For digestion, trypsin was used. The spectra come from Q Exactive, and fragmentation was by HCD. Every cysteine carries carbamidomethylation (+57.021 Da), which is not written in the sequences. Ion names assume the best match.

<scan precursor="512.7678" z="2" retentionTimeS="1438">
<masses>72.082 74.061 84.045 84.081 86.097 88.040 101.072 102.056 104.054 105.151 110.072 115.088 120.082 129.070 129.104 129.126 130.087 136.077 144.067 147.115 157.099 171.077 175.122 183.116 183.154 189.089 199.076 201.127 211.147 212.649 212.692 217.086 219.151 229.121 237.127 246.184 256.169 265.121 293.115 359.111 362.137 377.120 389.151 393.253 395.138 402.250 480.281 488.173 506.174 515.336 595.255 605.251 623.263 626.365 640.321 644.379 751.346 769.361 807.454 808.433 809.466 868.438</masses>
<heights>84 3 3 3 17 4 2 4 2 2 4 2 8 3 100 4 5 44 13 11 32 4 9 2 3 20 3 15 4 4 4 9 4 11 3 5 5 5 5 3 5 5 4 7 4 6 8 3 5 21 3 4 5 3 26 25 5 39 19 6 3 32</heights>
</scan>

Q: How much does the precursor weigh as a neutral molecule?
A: 1023.521 Da, the result of (m/z minus 1.00728) times 2.

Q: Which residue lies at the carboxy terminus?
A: That is lysine (K).

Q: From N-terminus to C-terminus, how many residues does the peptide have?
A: It contains 9 residues.

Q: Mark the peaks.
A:
147.115 → y(1) +K
246.184 → y(2) +V
393.253 → y(3) +F
640.321 → y(5) +CS
769.361 → y(6) +E
868.438 → y(7) +V
157.099 → b(2) +GV
256.169 → b(3) +V
130.087 → y(1)-NH3
751.346 → y(6)-H2O
129.104 → a(2)
201.127 → int VE-CO
229.121 → int VE
377.120 → int ECS
389.151 → int VEC
72.082 → V immonium
84.045 → E-H2O immonium
84.081 → K-NH3 immonium
102.056 → E immonium
120.082 → F immonium

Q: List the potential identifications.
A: GVVECSFVK
Estimated confidence: confident, 99%
Alternative assignments: nothing close

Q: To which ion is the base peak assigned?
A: At m/z 129.104 the ion is a(2), which denotes the first 2 residues (GV), charge 1+, minus CO.

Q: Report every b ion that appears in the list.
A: b2 and b3.